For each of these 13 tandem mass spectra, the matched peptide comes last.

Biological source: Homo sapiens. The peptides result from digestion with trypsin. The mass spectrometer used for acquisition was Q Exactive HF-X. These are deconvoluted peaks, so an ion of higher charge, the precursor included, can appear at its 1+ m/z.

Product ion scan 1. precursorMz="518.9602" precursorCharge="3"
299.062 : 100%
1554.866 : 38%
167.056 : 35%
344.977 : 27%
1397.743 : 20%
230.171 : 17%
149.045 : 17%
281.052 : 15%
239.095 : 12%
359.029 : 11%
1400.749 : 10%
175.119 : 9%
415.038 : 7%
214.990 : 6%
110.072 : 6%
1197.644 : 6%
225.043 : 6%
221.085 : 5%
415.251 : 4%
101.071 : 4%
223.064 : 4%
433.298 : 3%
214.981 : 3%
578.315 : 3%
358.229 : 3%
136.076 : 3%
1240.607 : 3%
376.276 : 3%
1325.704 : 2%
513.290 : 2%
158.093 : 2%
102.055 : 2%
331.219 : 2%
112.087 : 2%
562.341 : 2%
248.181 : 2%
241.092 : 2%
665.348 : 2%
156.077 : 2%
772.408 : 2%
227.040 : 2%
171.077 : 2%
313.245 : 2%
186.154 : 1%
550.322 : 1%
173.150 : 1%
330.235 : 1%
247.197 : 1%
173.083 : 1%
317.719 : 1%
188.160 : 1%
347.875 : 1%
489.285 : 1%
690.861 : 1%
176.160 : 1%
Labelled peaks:
- y1, 175.119
- y6++, 489.285
- y8, 1197.644
- b1, 358.229
- b2, 415.251
- b3, 578.315
- b4, 665.348
- y1-NH3, 158.093
- a1, 330.235
- a3, 550.322
- parent-NH3+++, 513.290
- parent, 1554.866
- immonium Q, 101.071
- immonium E, 102.055
- immonium R-NH3, 112.087
- immonium Y, 136.076
- tag ion, 230.171
Proposed peptide: [TMT6plex]-QGYSQETK[TMT6plex]R (0.90)
Modified residues: a TMT 6/10/11-plex tag on the N-terminus and a TMT 6/10/11-plex tag on K8 | Monoisotopic mass: 1553.8567 Da

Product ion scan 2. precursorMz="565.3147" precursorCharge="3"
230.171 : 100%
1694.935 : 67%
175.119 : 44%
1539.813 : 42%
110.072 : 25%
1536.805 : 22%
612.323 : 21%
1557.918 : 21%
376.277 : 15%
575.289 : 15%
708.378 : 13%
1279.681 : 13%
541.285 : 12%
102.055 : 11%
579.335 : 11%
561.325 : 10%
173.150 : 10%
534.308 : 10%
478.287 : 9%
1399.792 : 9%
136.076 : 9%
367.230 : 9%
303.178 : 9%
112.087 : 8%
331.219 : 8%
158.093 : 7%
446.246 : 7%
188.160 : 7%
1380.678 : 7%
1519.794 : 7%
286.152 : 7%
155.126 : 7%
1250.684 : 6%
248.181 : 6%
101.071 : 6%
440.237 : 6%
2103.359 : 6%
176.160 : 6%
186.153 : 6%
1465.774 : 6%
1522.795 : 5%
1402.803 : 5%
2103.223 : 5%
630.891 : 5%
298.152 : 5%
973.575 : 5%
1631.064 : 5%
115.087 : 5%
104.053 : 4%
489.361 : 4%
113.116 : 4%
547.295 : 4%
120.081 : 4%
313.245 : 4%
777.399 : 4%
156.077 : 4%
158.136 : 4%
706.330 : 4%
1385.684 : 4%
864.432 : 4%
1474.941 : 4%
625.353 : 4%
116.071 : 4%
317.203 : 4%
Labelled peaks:
- y1, 175.119
- y2, 303.178
- b1, 317.203
- b2, 446.246
- b3, 575.289
- b4, 706.330
- y1-NH3, 158.093
- y2-NH3, 286.152
- a3, 547.295
- immonium Q, 101.071
- immonium E, 102.055
- immonium M, 104.053
- immonium R-NH3, 112.087
- tag ion, 230.171
Proposed peptide: [TMT6plex]-SEEMNTK[TMT6plex]LQR (0.99)
Modified residues: a TMT 6/10/11-plex tag on the N-terminus and a TMT 6/10/11-plex tag on K7 | Monoisotopic mass: 1692.9234 Da

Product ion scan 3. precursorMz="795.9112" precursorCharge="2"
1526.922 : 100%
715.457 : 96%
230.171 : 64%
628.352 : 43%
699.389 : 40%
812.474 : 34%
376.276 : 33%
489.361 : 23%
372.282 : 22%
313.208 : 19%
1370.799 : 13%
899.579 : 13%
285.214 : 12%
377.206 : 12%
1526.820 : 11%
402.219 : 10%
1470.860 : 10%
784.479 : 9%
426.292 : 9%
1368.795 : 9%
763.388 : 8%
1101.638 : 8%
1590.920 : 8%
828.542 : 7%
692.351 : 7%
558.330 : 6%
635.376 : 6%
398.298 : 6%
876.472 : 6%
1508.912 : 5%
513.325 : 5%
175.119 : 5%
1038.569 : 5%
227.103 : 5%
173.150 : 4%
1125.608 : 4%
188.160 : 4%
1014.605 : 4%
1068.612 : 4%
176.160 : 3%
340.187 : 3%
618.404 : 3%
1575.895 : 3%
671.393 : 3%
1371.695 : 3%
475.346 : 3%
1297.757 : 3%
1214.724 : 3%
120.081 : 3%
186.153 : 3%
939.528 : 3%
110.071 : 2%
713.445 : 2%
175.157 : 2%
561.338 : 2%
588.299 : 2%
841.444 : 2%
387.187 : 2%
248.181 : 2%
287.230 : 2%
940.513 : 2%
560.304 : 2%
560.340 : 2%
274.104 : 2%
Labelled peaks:
- y1, 175.119
- b2, 402.219
- b3, 588.299
- b6, 841.444
- b7, 940.513
- y9-CH4SO, 939.528
- y10-CH4SO, 1125.608
- a3, 560.304
- tag ion, 230.171
Proposed peptide: [TMT6plex]-GDWPGVVLSM[Oxidation]ER (0.90)
Modified residues: a TMT 6/10/11-plex tag on the N-terminus and oxidation on M10 | Monoisotopic mass: 1589.8075 Da

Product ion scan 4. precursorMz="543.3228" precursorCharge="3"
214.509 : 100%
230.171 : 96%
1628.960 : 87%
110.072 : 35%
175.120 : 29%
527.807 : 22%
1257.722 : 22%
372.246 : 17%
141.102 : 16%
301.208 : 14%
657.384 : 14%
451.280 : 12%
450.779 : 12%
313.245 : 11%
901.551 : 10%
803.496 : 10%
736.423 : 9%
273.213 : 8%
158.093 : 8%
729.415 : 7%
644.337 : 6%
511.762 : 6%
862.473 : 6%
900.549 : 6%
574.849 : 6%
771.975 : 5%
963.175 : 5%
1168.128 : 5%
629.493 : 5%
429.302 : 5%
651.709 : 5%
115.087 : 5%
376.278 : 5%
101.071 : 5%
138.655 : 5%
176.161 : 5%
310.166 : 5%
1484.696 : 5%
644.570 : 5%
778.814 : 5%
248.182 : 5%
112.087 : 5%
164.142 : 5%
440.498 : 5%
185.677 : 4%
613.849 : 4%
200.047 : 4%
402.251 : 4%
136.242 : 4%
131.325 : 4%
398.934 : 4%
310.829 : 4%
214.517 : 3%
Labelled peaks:
- y1, 175.120
- y5, 803.496
- y5++, 402.251
- y6, 900.549
- y6++, 450.779
- b1, 301.208
- b2, 372.246
- b5, 657.384
- y1-NH3, 158.093
- a1, 273.213
- immonium R-NH3, 112.087
- tag ion, 230.171
- y6++ isotope, 451.280
Proposed peptide: [TMT6plex]-AAPTSAPPSK[TMT6plex]SR (0.99)
Modified residues: a TMT 6/10/11-plex tag on the N-terminus and a TMT 6/10/11-plex tag on K10 | Monoisotopic mass: 1626.9459 Da

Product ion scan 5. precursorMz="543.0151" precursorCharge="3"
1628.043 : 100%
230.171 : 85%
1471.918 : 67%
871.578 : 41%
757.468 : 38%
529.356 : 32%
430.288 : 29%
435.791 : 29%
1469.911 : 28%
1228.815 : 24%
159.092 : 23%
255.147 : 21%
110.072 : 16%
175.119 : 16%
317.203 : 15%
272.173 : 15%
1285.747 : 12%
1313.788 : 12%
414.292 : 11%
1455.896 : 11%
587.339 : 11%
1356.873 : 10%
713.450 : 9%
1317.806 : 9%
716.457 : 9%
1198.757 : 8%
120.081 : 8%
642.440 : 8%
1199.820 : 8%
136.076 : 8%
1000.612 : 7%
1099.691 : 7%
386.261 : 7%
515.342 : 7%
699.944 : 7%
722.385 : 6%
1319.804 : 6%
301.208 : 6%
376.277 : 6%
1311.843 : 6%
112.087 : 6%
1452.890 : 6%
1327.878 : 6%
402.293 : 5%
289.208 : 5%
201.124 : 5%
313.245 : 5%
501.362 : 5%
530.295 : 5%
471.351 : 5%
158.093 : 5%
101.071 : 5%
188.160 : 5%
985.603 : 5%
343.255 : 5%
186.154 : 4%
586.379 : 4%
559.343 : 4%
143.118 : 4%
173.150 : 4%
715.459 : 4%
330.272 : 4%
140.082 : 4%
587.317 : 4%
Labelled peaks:
- y1, 175.119
- y2, 272.173
- y5++, 435.791
- y6, 985.603
- b1, 317.203
- b2, 430.288
- b3, 529.356
- b4, 642.440
- b5, 757.468
- y1-NH3, 158.093
- y2-NH3, 255.147
- a1, 289.208
- a2, 402.293
- a3, 501.362
- int. DLK[TMT6plex], 586.379
- immonium Q, 101.071
- immonium R-NH3, 112.087
- tag ion, 230.171
Proposed peptide: [TMT6plex]-SLVLDLK[TMT6plex]QPR (0.99)
Modified residues: a TMT 6/10/11-plex tag on the N-terminus and a TMT 6/10/11-plex tag on K7 | Monoisotopic mass: 1626.0234 Da

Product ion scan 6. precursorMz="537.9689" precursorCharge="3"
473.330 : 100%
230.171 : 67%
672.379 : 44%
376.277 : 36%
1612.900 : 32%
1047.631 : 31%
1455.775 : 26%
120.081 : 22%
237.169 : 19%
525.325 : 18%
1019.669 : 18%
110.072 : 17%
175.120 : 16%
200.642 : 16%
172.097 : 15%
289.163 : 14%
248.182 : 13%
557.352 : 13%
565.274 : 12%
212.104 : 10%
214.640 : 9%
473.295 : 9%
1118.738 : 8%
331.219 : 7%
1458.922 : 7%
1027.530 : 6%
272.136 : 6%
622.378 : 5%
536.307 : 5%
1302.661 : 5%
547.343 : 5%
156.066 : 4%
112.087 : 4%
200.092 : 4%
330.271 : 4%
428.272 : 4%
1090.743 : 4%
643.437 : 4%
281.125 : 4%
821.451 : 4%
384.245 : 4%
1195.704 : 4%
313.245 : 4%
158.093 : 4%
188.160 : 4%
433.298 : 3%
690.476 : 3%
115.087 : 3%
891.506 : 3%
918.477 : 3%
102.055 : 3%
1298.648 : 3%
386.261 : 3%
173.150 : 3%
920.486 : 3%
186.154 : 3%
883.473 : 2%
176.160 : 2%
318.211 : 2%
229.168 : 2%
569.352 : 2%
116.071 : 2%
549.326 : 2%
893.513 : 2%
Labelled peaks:
- y1, 175.120
- y2, 289.163
- y4, 565.274
- b5, 1047.631
- y1-NH3, 158.093
- y2-NH3, 272.136
- a2, 690.476
- immonium E, 102.055
- immonium R-NH3, 112.087
- immonium F, 120.081
- tag ion, 230.171
Proposed peptide: [TMT6plex]-MK[TMT6plex]ITDFENR (0.90)
Modified residues: a TMT 6/10/11-plex tag on the N-terminus and a TMT 6/10/11-plex tag on K2 | Monoisotopic mass: 1610.8856 Da

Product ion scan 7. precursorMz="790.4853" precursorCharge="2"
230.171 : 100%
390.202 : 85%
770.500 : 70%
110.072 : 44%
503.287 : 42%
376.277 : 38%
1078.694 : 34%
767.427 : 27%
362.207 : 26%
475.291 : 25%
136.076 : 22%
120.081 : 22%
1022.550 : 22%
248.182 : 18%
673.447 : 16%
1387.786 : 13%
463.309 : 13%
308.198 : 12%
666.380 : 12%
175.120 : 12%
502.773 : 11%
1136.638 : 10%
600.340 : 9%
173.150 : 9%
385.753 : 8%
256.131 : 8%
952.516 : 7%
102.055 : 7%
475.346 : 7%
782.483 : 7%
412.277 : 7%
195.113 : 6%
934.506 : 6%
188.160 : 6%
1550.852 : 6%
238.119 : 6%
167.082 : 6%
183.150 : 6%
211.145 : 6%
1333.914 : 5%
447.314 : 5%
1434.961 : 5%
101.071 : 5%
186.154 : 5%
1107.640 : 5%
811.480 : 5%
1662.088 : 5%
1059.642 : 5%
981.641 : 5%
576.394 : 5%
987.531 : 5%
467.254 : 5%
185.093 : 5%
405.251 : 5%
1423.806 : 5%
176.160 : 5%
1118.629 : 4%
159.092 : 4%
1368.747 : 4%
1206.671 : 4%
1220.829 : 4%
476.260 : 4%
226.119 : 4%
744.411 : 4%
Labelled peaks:
- y1, 376.277
- y2, 463.309
- y3, 576.394
- y4, 673.447
- y5, 770.500
- y5++, 385.753
- b1, 390.202
- b2, 503.287
- b3, 600.340
- a1, 362.207
- a2, 475.291
- int. LPP, 308.198
- int. PPLP, 405.251
- tag ion, 230.171
Proposed peptide: [TMT6plex]-C[Carbamidomethyl]LPPLPPLSK[TMT6plex] (0.99)
Modified residues: a TMT 6/10/11-plex tag on the N-terminus, carbamidomethylation on C1 and a TMT 6/10/11-plex tag on K10 | Monoisotopic mass: 1578.9573 Da

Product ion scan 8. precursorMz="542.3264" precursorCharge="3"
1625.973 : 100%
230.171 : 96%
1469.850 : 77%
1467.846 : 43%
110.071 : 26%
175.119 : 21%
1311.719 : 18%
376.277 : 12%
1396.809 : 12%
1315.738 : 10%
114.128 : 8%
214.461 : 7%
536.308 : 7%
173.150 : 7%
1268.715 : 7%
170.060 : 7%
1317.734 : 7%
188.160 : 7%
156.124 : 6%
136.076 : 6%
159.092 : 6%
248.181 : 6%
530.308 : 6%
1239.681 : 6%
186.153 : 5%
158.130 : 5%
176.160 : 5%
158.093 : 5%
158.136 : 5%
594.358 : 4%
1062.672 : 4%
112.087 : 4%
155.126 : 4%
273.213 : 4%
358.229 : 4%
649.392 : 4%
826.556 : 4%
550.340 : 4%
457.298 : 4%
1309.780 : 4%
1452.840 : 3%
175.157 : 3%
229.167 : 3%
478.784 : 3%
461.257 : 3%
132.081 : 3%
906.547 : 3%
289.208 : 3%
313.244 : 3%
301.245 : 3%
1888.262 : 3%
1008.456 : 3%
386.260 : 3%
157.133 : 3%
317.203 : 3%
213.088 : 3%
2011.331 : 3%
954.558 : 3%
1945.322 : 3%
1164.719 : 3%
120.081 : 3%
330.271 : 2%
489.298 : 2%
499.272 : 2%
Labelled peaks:
- y1, 376.277
- y2, 536.308
- y3, 649.392
- y6, 1164.719
- b1, 317.203
- b3, 461.257
- a1, 289.208
- tag ion, 230.171
Proposed peptide: [TMT6plex]-SGSTGK[TMT6plex]IC[Carbamidomethyl]K[TMT6plex] (0.90)
Modified residues: a TMT 6/10/11-plex tag on the N-terminus, a TMT 6/10/11-plex tag on K6, carbamidomethylation on C8 and a TMT 6/10/11-plex tag on K9 | Monoisotopic mass: 1623.9587 Da

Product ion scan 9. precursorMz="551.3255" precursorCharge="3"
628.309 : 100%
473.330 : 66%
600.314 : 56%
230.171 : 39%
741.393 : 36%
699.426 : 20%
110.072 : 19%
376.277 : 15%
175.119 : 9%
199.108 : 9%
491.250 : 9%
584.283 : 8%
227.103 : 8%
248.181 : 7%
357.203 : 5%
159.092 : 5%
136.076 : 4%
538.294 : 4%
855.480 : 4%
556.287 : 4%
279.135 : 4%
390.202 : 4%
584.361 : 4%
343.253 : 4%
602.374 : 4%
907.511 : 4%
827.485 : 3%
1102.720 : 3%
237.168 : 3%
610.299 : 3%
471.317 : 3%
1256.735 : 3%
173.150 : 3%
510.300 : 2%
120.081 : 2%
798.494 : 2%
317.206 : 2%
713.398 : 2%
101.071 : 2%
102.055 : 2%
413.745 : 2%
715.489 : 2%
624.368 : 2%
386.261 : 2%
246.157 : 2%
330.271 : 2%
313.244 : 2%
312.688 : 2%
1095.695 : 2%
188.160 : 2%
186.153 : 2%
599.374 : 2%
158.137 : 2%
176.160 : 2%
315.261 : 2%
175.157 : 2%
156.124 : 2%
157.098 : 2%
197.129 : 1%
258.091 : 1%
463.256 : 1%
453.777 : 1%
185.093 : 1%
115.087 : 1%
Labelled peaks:
- y1, 376.277
- y2, 473.330
- y2++, 237.168
- y3, 602.374
- y4, 699.426
- y5, 798.494
- b1, 390.202
- b2, 491.250
- b3, 628.309
- b4, 741.393
- y3-H2O, 584.361
- b3-H2O, 610.299
- a2, 463.256
- a3, 600.314
- a4, 713.398
- int. VP, 197.129
- int. PE-CO, 199.108
- int. PE, 227.103
- immonium E, 102.055
- immonium H, 110.072
- tag ion, 230.171
Proposed peptide: [TMT6plex]-C[Carbamidomethyl]THLIVPEPK[TMT6plex] (0.99)
Modified residues: a TMT 6/10/11-plex tag on the N-terminus, carbamidomethylation on C1 and a TMT 6/10/11-plex tag on K10 | Monoisotopic mass: 1650.9533 Da

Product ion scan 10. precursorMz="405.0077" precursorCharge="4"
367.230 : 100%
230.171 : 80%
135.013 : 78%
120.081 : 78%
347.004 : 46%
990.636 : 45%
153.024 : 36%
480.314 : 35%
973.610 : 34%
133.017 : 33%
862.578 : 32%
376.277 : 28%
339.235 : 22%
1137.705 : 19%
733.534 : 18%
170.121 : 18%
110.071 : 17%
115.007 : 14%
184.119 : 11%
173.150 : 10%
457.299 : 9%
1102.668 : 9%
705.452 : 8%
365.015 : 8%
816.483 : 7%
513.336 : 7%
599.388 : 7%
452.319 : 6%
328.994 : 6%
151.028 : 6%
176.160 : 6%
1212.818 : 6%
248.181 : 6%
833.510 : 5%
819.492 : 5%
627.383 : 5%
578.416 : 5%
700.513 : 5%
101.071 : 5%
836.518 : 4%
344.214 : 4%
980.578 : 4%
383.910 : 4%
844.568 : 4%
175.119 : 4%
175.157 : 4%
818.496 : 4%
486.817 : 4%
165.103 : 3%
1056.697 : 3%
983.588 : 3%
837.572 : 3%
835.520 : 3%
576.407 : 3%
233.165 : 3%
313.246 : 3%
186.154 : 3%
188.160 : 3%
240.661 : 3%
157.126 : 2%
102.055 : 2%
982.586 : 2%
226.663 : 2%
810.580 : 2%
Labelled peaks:
- y1, 376.277
- y2, 733.534
- y3, 862.578
- y4, 990.636
- y5, 1137.705
- b1, 367.230
- b1++, 184.119
- b2, 480.314
- b2++, 240.661
- b3, 627.383
- y3-H2O, 844.568
- y4-NH3, 973.610
- y4-H2O++, 486.817
- a1, 339.235
- a2, 452.319
- a3, 599.388
- immonium Q, 101.071
- immonium E, 102.055
- immonium H, 110.071
- immonium F, 120.081
- tag ion, 230.171
Proposed peptide: [TMT6plex]-HLFQEK[TMT6plex]K[TMT6plex] (0.99)
Modified residues: a TMT 6/10/11-plex tag on the N-terminus, a TMT 6/10/11-plex tag on K6 and a TMT 6/10/11-plex tag on K7 | Monoisotopic mass: 1616.0018 Da

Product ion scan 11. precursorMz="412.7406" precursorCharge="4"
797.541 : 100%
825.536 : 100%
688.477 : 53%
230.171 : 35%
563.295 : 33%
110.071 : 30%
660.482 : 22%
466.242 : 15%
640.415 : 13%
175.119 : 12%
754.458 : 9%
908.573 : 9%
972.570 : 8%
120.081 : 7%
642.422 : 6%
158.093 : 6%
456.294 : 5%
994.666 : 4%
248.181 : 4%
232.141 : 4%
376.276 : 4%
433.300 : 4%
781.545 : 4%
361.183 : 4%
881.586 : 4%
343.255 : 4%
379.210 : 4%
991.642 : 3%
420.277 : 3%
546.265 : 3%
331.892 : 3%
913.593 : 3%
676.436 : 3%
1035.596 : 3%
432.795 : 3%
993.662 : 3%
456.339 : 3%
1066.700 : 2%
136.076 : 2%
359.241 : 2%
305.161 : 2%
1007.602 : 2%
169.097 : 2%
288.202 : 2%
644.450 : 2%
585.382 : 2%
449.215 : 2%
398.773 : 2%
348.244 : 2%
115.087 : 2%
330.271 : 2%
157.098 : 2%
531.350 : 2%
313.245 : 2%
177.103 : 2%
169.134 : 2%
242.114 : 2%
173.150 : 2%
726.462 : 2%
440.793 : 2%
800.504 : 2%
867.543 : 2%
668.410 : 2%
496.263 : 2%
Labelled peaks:
- y1, 175.119
- y3, 379.210
- y4, 466.242
- y5, 563.295
- b2, 688.477
- b3, 825.536
- b4, 972.570
- y1-NH3, 158.093
- y2-NH3, 305.161
- y4-NH3, 449.215
- y5-NH3, 546.265
- b4-CH4SO, 908.573
- a2, 660.482
- a3, 797.541
- int. PSG, 242.114
- immonium H, 110.071
- immonium F, 120.081
- tag ion, 230.171
Proposed peptide: [TMT6plex]-TK[TMT6plex]HM[Oxidation]LPSGFR (0.99)
Modified residues: a TMT 6/10/11-plex tag on the N-terminus, a TMT 6/10/11-plex tag on K2 and oxidation on M4 | Monoisotopic mass: 1646.9332 Da

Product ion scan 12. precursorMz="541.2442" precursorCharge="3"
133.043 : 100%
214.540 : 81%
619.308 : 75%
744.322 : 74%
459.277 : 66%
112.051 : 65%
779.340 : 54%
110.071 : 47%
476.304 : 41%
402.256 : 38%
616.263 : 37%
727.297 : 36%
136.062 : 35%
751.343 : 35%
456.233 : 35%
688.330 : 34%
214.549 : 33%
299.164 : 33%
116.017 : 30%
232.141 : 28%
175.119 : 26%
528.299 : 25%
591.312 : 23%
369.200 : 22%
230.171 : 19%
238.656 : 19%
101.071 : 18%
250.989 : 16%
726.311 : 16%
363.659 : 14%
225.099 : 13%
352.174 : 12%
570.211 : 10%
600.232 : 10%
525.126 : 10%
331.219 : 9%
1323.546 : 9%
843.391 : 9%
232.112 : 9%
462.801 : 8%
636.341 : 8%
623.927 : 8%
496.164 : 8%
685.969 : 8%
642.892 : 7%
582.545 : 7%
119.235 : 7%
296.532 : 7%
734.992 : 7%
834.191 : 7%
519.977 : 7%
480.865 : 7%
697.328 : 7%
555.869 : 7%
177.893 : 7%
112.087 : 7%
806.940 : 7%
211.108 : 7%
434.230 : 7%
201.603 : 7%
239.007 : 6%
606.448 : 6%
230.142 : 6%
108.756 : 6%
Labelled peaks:
- y1, 175.119
- y2, 232.141
- y3, 369.200
- y4, 456.233
- y5, 616.263
- y6, 744.322
- y7, 843.391
- b1, 331.219
- b2, 402.256
- b3, 459.277
- b4, 619.308
- b5, 779.340
- y3-NH3, 352.174
- y6-H2O, 726.311
- y6-NH3, 727.297
- y6-H2O++, 363.659
- a4, 591.312
- a5, 751.343
- int. SH, 225.099
- immonium Q, 101.071
- immonium H, 110.071
- immonium R-NH3, 112.087
- immonium C(cam), 133.043
- tag ion, 230.171
Proposed peptide: [TMT6plex]-TAGC[Carbamidomethyl]C[Carbamidomethyl]VQC[Carbamidomethyl]SHGR (0.99)
Modified residues: a TMT 6/10/11-plex tag on the N-terminus, carbamidomethylation on C4, carbamidomethylation on C5 and carbamidomethylation on C8 | Monoisotopic mass: 1620.7122 Da

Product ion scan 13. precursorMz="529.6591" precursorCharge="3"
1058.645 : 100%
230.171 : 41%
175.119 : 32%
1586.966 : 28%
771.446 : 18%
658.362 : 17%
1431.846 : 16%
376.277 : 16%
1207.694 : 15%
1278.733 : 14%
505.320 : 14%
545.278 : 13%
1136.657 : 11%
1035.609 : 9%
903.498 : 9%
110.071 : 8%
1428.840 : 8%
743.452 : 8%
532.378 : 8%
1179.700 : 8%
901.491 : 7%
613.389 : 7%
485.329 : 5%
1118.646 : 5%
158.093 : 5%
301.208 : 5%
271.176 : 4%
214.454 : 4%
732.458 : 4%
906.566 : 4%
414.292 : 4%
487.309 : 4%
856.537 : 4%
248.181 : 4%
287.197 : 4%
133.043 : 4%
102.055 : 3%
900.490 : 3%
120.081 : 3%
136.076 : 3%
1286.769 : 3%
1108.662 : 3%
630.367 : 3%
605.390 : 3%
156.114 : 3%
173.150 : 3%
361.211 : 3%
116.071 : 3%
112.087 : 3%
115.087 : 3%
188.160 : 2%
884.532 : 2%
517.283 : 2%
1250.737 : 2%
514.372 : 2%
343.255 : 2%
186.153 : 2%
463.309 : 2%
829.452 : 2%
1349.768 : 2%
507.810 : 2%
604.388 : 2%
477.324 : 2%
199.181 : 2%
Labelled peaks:
- y1, 175.119
- y2, 532.378
- y4, 732.458
- y9, 1286.769
- b1, 301.208
- b2, 414.292
- b3, 485.329
- b4, 613.389
- y1-NH3, 158.093
- parent, 1586.966
- immonium E, 102.055
- immonium R-NH3, 112.087
- tag ion, 230.171
Proposed peptide: [TMT6plex]-ALAQLEAEK[TMT6plex]R (0.90)
Modified residues: a TMT 6/10/11-plex tag on the N-terminus and a TMT 6/10/11-plex tag on K9 | Monoisotopic mass: 1585.9557 Da